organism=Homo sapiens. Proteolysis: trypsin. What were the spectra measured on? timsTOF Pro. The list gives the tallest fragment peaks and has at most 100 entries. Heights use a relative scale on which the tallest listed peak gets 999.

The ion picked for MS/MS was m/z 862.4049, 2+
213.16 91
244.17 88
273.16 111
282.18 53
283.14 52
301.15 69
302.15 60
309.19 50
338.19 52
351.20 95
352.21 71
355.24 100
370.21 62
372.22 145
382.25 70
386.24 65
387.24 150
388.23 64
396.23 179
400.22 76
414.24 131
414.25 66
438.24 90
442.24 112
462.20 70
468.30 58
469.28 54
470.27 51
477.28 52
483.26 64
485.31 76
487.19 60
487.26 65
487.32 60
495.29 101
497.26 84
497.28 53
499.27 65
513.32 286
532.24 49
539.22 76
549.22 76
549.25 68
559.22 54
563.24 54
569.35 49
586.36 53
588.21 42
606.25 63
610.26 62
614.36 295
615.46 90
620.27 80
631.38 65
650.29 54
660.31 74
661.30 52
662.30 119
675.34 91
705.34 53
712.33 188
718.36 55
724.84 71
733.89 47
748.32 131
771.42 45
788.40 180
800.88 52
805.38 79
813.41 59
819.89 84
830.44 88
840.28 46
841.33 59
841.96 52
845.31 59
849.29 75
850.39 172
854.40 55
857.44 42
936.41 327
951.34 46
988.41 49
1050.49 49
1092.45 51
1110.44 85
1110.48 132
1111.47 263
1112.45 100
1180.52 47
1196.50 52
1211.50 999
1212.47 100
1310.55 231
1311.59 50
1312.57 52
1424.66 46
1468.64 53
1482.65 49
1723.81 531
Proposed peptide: GGSVLVTC[Propionamide]STSC[Propionamide]DQPK
Reliability: near certain
Alternative assignments: n/a
Formula: C69H118N20O27S2
Theoretical neutral mass: 1722.7917 Da
Mass error: +2.1 ppm
Order not shown by the fragments: S3-V4, S9-T10, Q14-K16
Annotated peaks:
m/z 372.22: y3
m/z 487.26: y4
m/z 661.30: y5
m/z 748.32: y6
m/z 936.41: y8
m/z 1110.44: y9
m/z 1211.50: y10
m/z 606.25: y10²⁺
m/z 1310.55: y11
m/z 712.33: y12²⁺
m/z 805.38: y14²⁺
m/z 301.15: b4
m/z 414.24: b5
m/z 614.36: b7
m/z 788.40: b8
m/z 1092.45: y9-H2O
m/z 283.14: b4-H2O
m/z 495.29: b6-H2O
m/z 273.16: a4
m/z 386.24: a5
m/z 1723.81: p
m/z 462.20: int. VTC[Propionamide]S